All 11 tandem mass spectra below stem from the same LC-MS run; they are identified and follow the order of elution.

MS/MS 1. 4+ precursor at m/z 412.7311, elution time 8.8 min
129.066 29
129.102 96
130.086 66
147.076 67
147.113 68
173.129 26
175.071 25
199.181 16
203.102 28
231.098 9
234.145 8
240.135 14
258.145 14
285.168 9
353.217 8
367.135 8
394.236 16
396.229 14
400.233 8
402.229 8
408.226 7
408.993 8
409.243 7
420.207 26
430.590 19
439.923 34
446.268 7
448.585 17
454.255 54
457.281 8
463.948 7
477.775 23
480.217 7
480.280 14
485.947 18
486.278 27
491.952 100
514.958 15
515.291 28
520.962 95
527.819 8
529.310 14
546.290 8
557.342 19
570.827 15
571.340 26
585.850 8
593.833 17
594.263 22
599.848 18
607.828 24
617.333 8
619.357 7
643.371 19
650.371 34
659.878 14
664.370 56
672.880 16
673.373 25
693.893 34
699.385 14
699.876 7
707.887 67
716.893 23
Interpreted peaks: 147.11 y1 +K, 420.21 y4 +SGE, 546.29 y9++, 454.26 y11+++ +IR, 491.95 y12+++ +L, 520.96 y13+++ +S, 175.07 b2 +SS, 557.34 b5 +LIR, 129.10 y1-H2O, 130.09 y1-NH3, 258.15 y2-H2O, 147.08 a2, 408.23 parent-H2O++++
Sequence: SSLIRHQRIHSGEK, 0.90
Molecular formula: C69H118N26O21
Backbone bonds with an ion: 6 of 13

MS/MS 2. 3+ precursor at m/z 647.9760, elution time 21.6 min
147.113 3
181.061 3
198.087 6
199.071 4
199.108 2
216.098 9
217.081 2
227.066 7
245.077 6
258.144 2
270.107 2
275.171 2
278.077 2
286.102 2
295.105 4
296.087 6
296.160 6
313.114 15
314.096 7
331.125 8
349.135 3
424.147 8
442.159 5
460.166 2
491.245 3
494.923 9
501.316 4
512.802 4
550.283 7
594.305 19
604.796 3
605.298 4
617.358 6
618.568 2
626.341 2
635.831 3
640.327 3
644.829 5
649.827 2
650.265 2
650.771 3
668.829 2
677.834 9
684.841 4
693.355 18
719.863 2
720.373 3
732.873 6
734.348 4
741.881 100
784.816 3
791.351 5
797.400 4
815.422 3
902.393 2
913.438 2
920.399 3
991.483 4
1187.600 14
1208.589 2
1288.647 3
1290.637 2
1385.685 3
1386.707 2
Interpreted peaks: 147.11 y1 +K, 275.17 y2 +Q, 991.48 y8, 1187.60 y10 +PV, 594.31 y10++, 1288.65 y11 +T, 644.83 y11++, 693.36 y12++ +P, 741.88 y13++ +P, 245.08 b2 +ED, 460.17 b4 +SQ, 258.14 y2-NH3, 684.84 y12-NH3++, 732.87 y13-H2O++, 797.40 y14-NH3++, 227.07 b2-H2O, 314.10 b3-H2O, 442.16 b4-H2O, 217.08 a2, 198.09 internal SQ-H2O, 199.11 internal PT, 216.10 internal SQ, 296.16 internal PPT, 313.11 internal DSQ-H2O, 331.13 internal DSQ
Sequence: EDSQPPTPVSQRSEEQK, 0.99
Molecular formula: C79H128N24O33
Backbone bonds with an ion: 8 of 16

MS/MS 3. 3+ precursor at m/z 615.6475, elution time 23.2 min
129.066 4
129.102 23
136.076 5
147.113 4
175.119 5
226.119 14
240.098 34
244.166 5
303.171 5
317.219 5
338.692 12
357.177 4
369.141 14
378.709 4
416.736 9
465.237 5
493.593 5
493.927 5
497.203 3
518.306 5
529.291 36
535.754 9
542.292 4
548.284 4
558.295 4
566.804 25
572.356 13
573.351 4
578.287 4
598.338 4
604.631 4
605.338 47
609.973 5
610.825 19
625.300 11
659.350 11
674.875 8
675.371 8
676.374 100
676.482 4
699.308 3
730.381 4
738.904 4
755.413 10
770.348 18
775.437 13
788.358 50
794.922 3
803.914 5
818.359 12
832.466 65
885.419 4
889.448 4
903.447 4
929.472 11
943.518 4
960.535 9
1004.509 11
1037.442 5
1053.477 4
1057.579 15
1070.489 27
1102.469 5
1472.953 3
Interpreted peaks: 147.11 y1 +K, 518.31 y4 +QRS, 605.34 y5 +S, 303.17 y5++, 676.37 y6 +A, 338.69 y6++, 775.44 y7 +V, 832.47 y8 +G, 416.74 y8++, 960.54 y9 +Q, 1057.58 y10 +P, 529.29 y10++, 610.83 y11++ +Y, 674.88 y12++ +K, 738.90 y13++ +Q, 240.10 b2 +(-17.03)-QQ, 369.14 b3 +E, 497.20 b4 +Q, 625.30 b5 +K, 788.36 b6 +Y, 885.42 b7 +P, 1070.49 b9 +QG, 535.75 b9++, 129.10 y1-H2O, 659.35 y6-NH3, 730.38 y13-NH3++, 794.92 y14-NH3++, 770.35 b6-H2O, 1053.48 b9-NH3, 609.97 parent-NH3+++, 226.12 internal PQ, 136.08 imm(Y), 675.37 y12++ isotope
Sequence: (-17.03)-QQEQKYPQGVASQRSK, 0.99
Molecular formula: C78H125N25O27
Backbone bonds with an ion: 12 of 15

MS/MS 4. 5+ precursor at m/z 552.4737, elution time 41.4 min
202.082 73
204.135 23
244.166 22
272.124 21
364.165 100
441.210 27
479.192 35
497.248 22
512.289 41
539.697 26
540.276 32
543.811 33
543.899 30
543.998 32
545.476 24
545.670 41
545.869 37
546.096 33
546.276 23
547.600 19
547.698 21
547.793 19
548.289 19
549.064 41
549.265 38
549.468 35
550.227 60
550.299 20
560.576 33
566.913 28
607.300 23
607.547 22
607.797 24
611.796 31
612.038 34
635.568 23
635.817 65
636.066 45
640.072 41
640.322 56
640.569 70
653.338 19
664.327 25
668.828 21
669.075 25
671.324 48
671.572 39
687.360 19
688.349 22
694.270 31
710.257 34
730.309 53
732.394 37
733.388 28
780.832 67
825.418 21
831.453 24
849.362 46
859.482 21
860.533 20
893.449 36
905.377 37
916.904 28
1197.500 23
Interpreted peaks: 204.14 y2 +GK, 364.17 y3 +C(+57.02), 479.19 y4 +D, 550.23 y5 +A, 710.26 y6 +C(+57.02), 730.31 y12++, 780.83 y13++ +T, 849.36 y14++ +H, 202.08 b2 +SN, 831.45 b7-H2O, 549.06 parent-NH3^5, 549.27 parent-NH3^5 isotope, 549.47 parent-NH3^5 2nd isotope
Sequence: SNLLRHQLVHTGERPFYC(+57.02)ADC(+57.02)GK, 0.90
Molecular formula: C118H184N38O35S2
Backbone bonds with an ion: 9 of 22

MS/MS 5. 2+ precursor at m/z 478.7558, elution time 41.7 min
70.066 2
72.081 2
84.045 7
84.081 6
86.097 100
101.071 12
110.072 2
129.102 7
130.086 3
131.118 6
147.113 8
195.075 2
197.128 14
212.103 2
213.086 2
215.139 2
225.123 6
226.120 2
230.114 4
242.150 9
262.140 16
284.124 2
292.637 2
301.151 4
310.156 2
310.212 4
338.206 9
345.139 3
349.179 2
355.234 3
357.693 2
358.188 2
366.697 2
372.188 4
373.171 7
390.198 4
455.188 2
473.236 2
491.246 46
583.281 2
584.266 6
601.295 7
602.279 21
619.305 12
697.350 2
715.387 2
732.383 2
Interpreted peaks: 147.11 y1 +K, 262.14 y2 +D, 390.20 y3 +Q, 491.25 y4 +T, 619.31 y5 +Q, 310.16 y5++, 732.38 y6 +L, 366.70 y6++, 225.12 b2 +(-17.03)-QL, 338.21 b3 +L, 129.10 y1-H2O, 130.09 y1-NH3, 372.19 y3-H2O, 373.17 y3-NH3, 473.24 y4-H2O, 601.30 y5-H2O, 602.28 y5-NH3, 301.15 y5-H2O++, 357.69 y6-H2O++, 358.19 y6-NH3++, 84.05 a1, 197.13 a2, 310.21 a3, 212.10 internal QT-H2O, 230.11 internal QT, 242.15 internal LQ, 345.14 internal TQD, 355.23 internal LLQ, 84.08 imm(K-NH3), 86.10 imm(L/I), 101.07 imm(Q)
Sequence: (-17.03)-QLLQTQDK, 0.99
Molecular formula: C41H69N11O15
Backbone bonds with an ion: 6 of 7

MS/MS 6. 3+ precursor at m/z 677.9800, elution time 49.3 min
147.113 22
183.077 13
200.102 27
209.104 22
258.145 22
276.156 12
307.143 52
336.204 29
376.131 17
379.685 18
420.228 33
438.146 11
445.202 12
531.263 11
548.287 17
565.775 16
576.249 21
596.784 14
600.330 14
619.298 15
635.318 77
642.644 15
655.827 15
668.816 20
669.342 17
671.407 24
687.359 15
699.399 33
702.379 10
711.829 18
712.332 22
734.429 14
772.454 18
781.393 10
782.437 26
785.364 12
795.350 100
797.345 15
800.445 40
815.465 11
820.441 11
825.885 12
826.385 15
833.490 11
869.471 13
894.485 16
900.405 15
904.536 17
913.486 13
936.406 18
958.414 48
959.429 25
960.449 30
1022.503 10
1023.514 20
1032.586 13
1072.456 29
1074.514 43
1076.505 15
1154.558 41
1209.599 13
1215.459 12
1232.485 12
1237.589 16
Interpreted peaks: 147.11 y1 +K, 307.14 y2 +C(+57.02), 420.23 y3 +L, 548.29 y4 +Q, 635.32 y5 +S, 795.35 y6 +C(+57.02), 958.41 y7 +Y, 1072.46 y8 +N, 1232.49 y9 +C(+57.02), 600.33 b5, 699.40 b6 +V, 800.45 b7 +T, 1074.51 b9 +C(+57.02)N, 1237.59 b10 +Y, 619.30 b10++, 531.26 y4-NH3, 1215.46 y9-NH3, 782.44 b7-H2O, 671.41 a6, 772.45 a7, 376.13 internal TC(+57.02)N, 438.15 internal C(+57.02)NY
Sequence: LGLRC(+57.02)VTC(+57.02)NYC(+57.02)SQLC(+57.02)K, 0.99
Molecular formula: C82H138N26O26S4
Backbone bonds with an ion: 11 of 15

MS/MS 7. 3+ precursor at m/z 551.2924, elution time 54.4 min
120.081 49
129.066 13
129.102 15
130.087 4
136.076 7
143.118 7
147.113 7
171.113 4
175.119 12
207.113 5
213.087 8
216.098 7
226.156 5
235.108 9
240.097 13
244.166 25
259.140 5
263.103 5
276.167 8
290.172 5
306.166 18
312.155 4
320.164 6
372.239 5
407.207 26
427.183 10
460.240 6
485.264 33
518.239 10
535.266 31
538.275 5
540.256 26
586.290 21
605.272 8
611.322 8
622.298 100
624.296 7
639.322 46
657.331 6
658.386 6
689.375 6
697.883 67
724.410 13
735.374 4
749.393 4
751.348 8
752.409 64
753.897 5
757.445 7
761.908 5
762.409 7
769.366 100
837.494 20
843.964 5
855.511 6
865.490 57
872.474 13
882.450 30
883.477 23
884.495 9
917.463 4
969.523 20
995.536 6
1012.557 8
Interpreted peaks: 175.12 y1 +R, 276.17 y2 +T, 407.21 y3 +M, 535.27 y4 +Q, 622.30 y5 +S, 769.37 y6 +F, 882.45 y7 +I, 995.54 y8 +L, 697.88 y12++, 761.91 y13++ +Q, 657.33 b6, 259.14 y2-NH3, 518.24 y4-NH3, 605.27 y5-NH3, 751.35 y6-H2O, 689.38 y12-NH3++, 240.10 b2-H2O, 540.26 b5-H2O, 639.32 b6-H2O, 320.16 b6-H2O++, 752.41 b7-H2O, 865.49 b8-H2O, 1012.56 b9-H2O, 207.11 internal FS-CO, 216.10 internal SQ, 235.11 internal FS, 120.08 imm(F), 762.41 y13++ isotope
Sequence: EQGSRVLIFSQMTR, 0.99
Molecular formula: C70H118N22O22S
Backbone bonds with an ion: 10 of 13

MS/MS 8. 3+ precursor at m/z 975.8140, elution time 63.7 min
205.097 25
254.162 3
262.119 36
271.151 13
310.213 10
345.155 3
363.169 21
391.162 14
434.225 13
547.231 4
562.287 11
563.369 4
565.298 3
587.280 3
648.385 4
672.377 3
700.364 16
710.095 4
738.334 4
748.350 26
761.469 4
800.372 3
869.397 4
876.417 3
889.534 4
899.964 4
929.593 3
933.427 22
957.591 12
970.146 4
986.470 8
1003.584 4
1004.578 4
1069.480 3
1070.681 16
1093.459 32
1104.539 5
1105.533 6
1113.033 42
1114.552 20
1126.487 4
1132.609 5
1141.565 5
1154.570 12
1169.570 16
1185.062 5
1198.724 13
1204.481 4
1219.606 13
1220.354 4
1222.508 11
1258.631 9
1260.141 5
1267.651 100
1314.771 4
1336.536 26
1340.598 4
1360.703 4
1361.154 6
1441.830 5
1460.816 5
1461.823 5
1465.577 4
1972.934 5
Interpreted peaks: 434.23 y4, 562.29 y5 +Q, 748.35 y7 +GE, 876.42 y8 +Q, 933.43 y9 +G, 1093.46 y10 +C(+57.02), 547.23 y10++, 1222.51 y11 +E, 1336.54 y12 +N, 986.47 y18++, 1113.03 y20++ +PR, 1169.57 y21++ +L, 1267.65 y23++ +PV, 205.10 b2 +GF, 262.12 b3 +G, 391.16 b4 +E, 587.28 b6 +PV, 700.36 b7 +L, 1460.82 b14, 1204.48 y11-H2O, 1104.54 y20-NH3++, 1258.63 y23-H2O++, 363.17 a4, 672.38 a7, 254.16 internal PR, 310.21 internal PVL, 563.37 internal PVLPR, 648.39 internal PRPPSL, 1461.82 b14 isotope
Sequence: GFGEPVLPRPPSLIQNEC(+57.02)GQGEQASEK isolated at M+1, 0.90
Molecular formula: C125H198N36O43S
Backbone bonds with an ion: 15 of 26

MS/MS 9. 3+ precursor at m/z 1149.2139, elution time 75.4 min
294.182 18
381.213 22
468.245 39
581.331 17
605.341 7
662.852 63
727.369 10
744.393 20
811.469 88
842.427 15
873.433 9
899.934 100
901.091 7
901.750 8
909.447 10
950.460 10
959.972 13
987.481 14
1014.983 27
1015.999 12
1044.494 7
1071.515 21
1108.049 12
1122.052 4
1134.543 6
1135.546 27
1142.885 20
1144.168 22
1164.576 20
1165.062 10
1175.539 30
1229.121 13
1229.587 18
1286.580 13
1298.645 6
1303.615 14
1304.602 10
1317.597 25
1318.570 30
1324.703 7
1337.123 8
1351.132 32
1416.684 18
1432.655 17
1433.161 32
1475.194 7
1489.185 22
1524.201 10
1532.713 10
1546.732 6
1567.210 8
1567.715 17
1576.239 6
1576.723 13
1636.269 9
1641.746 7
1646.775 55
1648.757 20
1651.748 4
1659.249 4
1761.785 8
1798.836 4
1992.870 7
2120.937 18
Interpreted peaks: 294.18 y2 +FK, 381.21 y3 +S, 468.25 y4 +S, 581.33 y5 +L, 744.39 y6 +Y, 873.43 y7 +E, 987.48 y8 +N, 1175.54 y10 +GM, 1303.62 y11 +Q, 1416.68 y12 +L, 1646.78 y14 +TE, 1761.79 y15 +D, 2120.94 y18 +ETE, 1317.60 y22++, 1044.49 y26+++, 811.47 b7, 605.34 b10++ +RNQ, 1324.70 b11 +D, 662.85 b11++, 727.37 b12++ +E, 842.43 b14++ +TE, 1798.84 b15 +D, 899.93 b15++, 950.46 b16++ +T, 1014.98 b17++ +E, 1071.52 b18++ +L, 1135.55 b19++ +Q, 1229.59 b21++ +GM, 1286.58 b22++ +N, 1351.13 b23++ +E, 1432.66 b24++ +Y, 1489.19 b25++ +L, 1532.71 b26++ +S, 1576.24 b27++ +S, 1524.20 b26-NH3++, 1567.21 b27-H2O++, 1567.72 b27-NH3++, 1142.89 parent-H2O+++, 1433.16 b24++ isotope
Sequence: AIERLLDRNQDETEDTELQGMNEYLSSFK isolated at M+1, 0.90
Molecular formula: C145H230N40O55S
Backbone bonds with an ion: 18 of 28

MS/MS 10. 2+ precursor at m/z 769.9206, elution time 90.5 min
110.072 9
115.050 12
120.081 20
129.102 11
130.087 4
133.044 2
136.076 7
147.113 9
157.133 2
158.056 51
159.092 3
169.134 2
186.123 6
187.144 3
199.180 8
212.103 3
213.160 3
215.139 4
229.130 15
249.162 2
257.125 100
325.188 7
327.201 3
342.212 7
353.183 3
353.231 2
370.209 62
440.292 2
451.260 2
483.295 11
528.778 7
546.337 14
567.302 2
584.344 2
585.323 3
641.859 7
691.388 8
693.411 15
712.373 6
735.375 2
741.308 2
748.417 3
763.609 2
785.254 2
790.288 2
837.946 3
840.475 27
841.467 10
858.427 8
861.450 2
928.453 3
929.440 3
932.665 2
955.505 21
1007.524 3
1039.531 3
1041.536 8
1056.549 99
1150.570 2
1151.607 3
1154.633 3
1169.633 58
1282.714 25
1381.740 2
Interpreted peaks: 147.11 y1 +K, 546.34 y5, 693.41 y6 +F, 840.48 y7 +F, 955.51 y8 +D, 1056.55 y9 +T, 528.78 y9++, 1169.63 y10 +I, 585.32 y10++, 1282.71 y11 +L, 641.86 y11++, 158.06 b1 +(+43.01)-N, 257.13 b2 +V, 370.21 b3 +L, 483.30 b4 +I, 584.34 b5 +T, 129.10 y1-H2O, 130.09 y1-NH3, 1039.53 y9-NH3, 353.18 b3-NH3, 229.13 a2, 342.21 a3, 187.14 internal IT-CO, 213.16 internal VL, 215.14 internal IT, 120.08 imm(F)
Sequence: (+43.01)-NVLITDFFGSVRK, 0.99
Molecular formula: C70H111N19O20
Backbone bonds with an ion: 9 of 12

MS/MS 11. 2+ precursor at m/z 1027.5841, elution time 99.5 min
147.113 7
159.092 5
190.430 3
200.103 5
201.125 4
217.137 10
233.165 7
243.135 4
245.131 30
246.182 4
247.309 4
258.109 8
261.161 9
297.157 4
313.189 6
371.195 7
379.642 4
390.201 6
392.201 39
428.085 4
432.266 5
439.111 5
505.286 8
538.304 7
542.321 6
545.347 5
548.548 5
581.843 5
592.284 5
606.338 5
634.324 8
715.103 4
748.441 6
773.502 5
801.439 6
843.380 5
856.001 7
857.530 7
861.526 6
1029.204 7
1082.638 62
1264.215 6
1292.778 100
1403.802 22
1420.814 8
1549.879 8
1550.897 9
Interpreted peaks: 147.11 y1 +K, 246.18 y2 +V, 432.27 y3 +W, 545.35 y4 +L, 857.53 y8, 1082.64 y10 +PQ, 1292.78 y12 +PL, 1549.88 y14 +EQ, 245.13 b2 +ML, 392.20 b3 +F, 505.29 b4 +L, 634.32 b5 +E, 1403.80 y13-NH3, 217.14 a2, 606.34 a5, 200.10 internal QA, 233.17 internal LF-CO, 243.14 internal LE, 258.11 internal EQ, 261.16 internal LF, 297.16 internal PQA, 313.19 internal AAVA, 371.20 internal LEQ, 390.20 internal FLE, 538.30 internal PQAAVA, 159.09 imm(W)
Sequence: MLFLEQPLPQAAVALWVK, 0.99
Molecular formula: C99H156N22O23S
Backbone bonds with an ion: 11 of 17

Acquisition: Sample origin: Homo sapiens. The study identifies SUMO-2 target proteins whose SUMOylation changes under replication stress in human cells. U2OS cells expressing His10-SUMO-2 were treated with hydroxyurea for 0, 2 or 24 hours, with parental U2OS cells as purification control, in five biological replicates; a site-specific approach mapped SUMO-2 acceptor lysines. The sample: strain: U2OS; treatment: hydroxyurea; time: 24 h; extract: His10-SUMO-2 conjugate purification (denaturing). The digest was prepared with trypsin. These are HCD spectra.